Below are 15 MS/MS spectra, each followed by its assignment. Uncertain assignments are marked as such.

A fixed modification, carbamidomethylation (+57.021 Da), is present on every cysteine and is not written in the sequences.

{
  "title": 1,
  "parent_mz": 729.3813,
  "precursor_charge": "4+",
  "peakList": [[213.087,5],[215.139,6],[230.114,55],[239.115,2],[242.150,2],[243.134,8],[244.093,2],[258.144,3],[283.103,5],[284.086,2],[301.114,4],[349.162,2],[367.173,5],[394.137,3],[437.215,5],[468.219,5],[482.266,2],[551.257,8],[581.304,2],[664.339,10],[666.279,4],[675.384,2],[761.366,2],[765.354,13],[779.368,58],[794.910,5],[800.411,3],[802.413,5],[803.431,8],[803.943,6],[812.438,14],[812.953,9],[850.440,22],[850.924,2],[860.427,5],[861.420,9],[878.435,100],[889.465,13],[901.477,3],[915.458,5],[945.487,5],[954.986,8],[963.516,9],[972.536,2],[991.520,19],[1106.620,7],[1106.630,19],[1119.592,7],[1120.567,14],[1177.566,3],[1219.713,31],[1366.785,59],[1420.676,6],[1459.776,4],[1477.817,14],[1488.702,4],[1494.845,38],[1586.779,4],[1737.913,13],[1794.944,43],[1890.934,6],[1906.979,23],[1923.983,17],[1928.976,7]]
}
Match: unassigned

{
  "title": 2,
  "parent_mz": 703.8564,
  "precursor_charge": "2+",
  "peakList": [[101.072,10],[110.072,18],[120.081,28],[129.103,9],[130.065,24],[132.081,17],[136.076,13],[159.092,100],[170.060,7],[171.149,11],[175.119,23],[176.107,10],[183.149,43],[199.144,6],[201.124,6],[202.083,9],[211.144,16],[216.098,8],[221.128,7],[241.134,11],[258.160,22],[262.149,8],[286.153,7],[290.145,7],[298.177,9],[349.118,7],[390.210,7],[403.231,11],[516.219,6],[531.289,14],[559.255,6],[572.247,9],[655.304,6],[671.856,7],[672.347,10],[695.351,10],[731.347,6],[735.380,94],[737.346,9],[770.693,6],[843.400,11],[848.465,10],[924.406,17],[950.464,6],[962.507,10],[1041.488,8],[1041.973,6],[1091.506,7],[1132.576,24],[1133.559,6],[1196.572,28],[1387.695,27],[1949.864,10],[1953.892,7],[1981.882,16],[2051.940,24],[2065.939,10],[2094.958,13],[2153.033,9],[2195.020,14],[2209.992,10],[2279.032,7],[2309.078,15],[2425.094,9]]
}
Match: PISM(ox)NLPFTGASR (very likely, 90%)
Modified residues: oxidation on M4
Assignments:
175.119  y1
262.149  y2
390.210  y4
735.380  y7
848.465  y8
962.507  y9
1196.572  y11
211.144  b2
298.177  b3
559.255  b5
1132.576  y11-CH4SO
183.149  a2
671.856  precursor-CH4SO++
695.351  precursor-NH3++
216.098  int(GAS)
349.118  int(SM(ox)N)
120.081  imm(F)

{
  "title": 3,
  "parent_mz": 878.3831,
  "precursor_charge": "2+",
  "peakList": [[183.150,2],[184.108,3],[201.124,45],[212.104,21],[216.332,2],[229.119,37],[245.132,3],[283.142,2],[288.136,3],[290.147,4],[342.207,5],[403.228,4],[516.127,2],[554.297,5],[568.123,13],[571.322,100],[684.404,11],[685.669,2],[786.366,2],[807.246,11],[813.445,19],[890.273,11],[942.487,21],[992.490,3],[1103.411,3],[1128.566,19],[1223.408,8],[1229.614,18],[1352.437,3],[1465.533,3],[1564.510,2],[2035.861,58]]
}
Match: no confident match

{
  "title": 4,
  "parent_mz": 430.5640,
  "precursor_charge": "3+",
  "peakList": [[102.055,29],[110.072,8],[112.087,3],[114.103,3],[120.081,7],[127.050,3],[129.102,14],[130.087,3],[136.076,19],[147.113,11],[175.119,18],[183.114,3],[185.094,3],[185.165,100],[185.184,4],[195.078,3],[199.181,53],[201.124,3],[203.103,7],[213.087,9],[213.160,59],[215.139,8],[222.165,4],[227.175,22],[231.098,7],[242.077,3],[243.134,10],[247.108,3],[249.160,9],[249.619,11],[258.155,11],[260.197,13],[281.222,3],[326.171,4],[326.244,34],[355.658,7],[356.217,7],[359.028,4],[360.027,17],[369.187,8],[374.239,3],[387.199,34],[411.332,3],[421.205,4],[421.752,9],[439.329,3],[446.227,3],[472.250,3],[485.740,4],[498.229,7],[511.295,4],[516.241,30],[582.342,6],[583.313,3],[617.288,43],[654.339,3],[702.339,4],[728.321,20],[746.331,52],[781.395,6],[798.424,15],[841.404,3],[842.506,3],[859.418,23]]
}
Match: none found

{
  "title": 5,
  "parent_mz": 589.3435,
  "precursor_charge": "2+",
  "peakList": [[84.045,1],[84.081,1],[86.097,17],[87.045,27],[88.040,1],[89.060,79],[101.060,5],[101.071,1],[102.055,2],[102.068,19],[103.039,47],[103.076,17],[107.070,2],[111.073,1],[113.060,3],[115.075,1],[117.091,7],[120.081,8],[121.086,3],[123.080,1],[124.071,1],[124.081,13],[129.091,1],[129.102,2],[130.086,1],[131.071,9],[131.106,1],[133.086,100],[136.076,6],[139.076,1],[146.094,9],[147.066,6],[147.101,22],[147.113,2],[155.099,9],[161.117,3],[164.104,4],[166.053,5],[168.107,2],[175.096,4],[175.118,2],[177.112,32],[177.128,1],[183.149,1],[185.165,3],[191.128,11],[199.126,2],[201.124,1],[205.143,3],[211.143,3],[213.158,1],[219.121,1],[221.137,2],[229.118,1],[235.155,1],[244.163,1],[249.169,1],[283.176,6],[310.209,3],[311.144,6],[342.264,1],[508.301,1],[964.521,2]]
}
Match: none found

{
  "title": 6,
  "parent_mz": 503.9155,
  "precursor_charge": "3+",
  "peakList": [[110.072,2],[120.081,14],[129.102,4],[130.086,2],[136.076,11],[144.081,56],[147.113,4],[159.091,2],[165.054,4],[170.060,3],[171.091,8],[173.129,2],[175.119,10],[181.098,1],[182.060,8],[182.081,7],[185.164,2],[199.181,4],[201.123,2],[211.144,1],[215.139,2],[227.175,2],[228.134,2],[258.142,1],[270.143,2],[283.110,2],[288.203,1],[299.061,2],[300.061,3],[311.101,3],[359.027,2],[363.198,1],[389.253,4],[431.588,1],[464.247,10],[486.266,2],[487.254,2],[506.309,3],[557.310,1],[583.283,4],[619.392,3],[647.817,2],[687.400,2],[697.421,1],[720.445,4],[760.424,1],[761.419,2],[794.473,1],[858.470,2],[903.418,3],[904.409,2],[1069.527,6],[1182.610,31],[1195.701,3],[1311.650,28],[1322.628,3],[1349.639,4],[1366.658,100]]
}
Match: no reliable match

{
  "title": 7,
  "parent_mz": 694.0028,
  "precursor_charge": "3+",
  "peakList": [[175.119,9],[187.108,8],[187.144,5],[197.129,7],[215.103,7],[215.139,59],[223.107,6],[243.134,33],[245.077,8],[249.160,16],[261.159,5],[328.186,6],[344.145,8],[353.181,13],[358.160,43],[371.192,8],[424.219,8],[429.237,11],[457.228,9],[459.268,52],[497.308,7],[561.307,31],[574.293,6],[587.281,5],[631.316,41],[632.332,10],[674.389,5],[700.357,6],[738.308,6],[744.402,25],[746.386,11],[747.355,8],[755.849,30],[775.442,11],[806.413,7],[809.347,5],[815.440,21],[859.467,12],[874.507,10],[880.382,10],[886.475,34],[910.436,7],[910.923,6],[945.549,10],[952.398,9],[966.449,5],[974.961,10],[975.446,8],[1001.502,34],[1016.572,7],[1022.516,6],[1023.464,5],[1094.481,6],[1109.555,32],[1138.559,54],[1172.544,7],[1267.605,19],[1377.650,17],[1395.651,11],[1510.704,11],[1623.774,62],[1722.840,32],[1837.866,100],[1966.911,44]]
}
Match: no peptide assigned

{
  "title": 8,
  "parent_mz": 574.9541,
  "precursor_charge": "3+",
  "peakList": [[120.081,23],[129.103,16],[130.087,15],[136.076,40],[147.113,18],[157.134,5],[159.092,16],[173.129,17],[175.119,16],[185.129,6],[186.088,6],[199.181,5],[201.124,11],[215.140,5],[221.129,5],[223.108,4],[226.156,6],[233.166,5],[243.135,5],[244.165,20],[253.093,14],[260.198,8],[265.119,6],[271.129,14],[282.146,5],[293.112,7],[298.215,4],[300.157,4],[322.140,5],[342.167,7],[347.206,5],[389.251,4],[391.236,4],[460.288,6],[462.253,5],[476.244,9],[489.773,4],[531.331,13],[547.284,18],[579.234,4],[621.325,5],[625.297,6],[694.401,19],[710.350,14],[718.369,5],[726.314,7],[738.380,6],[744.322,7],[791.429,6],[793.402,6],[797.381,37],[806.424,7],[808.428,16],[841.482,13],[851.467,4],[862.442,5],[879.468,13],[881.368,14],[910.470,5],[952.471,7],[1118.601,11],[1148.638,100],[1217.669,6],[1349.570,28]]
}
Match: unknown

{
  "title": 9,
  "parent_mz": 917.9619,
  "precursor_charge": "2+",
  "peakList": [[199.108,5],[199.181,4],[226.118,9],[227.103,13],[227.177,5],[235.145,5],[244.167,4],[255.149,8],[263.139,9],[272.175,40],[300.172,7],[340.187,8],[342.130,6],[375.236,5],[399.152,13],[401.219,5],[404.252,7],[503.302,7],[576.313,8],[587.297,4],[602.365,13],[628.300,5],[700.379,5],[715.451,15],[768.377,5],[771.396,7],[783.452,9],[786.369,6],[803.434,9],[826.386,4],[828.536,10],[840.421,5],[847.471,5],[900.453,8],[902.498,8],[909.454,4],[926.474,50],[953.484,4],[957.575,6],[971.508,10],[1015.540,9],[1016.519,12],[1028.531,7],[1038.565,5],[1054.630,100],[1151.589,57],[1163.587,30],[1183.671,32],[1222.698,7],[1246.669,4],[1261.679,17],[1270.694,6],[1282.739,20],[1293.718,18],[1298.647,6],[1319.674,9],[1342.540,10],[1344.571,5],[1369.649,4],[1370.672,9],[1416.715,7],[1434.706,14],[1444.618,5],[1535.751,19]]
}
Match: unidentified

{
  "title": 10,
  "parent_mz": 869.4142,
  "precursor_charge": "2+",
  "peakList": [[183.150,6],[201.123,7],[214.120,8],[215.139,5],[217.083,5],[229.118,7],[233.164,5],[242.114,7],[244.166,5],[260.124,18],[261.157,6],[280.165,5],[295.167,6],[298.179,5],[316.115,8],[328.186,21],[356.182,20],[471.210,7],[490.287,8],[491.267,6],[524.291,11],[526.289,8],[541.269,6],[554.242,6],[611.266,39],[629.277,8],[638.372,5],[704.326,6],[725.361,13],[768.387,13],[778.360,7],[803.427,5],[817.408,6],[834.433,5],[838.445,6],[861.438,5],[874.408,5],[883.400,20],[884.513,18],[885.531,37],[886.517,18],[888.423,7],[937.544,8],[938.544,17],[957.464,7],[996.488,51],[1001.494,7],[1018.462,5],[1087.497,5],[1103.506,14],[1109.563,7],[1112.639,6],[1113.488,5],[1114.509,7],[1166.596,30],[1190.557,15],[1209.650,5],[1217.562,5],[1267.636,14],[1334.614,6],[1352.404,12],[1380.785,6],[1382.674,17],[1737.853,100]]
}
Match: unknown

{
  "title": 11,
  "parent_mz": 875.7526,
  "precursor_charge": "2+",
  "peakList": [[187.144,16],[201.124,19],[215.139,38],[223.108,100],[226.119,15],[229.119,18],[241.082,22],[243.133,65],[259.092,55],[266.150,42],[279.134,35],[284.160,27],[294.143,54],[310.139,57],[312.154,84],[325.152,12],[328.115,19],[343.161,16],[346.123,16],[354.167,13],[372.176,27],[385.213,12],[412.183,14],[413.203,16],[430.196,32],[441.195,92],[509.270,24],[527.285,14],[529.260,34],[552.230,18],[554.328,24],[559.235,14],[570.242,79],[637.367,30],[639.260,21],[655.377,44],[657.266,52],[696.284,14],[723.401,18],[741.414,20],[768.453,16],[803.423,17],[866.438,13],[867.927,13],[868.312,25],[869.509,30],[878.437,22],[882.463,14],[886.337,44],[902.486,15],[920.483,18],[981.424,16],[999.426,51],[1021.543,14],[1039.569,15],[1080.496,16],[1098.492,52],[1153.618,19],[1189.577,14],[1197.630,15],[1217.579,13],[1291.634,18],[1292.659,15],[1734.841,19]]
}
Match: no peptide assigned

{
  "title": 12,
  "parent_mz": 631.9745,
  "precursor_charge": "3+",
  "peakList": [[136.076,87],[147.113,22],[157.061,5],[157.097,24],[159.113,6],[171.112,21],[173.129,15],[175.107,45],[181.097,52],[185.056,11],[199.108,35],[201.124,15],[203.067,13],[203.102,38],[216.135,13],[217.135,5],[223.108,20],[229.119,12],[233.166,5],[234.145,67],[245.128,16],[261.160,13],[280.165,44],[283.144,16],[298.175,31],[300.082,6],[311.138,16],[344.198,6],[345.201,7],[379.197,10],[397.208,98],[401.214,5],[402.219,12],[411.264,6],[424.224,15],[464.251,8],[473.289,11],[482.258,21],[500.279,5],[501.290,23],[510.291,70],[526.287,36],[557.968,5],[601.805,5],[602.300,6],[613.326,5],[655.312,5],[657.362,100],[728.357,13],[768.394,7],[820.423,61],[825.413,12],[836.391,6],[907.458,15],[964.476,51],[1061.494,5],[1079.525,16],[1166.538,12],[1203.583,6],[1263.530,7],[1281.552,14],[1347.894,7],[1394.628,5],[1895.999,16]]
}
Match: unknown

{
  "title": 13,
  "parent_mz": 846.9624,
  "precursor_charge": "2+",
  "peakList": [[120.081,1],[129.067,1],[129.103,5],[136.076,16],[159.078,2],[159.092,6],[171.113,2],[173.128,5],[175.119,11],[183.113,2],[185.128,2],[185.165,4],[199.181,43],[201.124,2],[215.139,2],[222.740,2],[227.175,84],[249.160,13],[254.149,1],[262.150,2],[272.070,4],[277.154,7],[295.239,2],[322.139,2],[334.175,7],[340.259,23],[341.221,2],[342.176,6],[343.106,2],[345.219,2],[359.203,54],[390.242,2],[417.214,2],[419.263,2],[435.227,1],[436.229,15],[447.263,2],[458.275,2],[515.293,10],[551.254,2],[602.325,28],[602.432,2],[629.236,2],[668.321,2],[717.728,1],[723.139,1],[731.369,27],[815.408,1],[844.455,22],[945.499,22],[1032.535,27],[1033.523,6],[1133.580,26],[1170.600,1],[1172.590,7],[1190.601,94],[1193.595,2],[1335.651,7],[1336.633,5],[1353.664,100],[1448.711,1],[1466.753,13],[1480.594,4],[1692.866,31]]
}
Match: none found

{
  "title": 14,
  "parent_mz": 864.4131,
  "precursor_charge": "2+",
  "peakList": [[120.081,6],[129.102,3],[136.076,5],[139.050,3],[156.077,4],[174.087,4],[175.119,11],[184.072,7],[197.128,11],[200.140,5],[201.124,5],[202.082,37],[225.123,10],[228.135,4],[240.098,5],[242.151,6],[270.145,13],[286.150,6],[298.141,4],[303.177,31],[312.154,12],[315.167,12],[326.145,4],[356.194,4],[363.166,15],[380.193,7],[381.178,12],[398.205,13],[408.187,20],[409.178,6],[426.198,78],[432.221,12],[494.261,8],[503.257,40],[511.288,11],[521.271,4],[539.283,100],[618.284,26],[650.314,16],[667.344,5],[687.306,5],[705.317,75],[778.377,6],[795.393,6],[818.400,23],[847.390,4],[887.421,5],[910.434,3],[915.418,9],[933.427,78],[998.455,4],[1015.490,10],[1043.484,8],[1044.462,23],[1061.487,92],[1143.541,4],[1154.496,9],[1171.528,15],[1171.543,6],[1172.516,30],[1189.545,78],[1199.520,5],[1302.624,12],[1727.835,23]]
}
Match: unidentified

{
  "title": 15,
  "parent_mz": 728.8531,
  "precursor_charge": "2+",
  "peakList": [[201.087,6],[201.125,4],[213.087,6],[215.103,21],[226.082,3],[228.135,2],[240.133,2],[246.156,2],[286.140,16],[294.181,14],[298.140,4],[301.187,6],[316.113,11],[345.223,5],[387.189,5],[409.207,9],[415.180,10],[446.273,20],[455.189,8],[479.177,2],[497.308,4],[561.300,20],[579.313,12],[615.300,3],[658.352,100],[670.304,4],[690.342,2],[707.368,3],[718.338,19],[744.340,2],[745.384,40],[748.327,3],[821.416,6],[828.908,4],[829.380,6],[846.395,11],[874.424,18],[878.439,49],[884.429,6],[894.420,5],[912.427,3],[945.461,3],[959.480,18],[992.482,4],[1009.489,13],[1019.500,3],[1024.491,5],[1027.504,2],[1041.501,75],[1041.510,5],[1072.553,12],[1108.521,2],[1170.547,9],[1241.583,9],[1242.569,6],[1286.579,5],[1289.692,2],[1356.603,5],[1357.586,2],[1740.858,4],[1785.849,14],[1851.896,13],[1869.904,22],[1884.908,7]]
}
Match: no reliable match

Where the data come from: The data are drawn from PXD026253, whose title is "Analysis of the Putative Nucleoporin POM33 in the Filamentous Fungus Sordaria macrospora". Biological source: Sordaria macrospora. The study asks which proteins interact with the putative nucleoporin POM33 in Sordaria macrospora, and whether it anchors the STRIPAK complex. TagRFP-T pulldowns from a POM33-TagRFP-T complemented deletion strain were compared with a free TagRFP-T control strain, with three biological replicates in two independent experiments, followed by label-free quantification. The enzyme used for digestion was trypsin. Mass spectrometer used: Q Exactive HF. Fragments with a clear isotope pattern were recalculated as singly charged ions.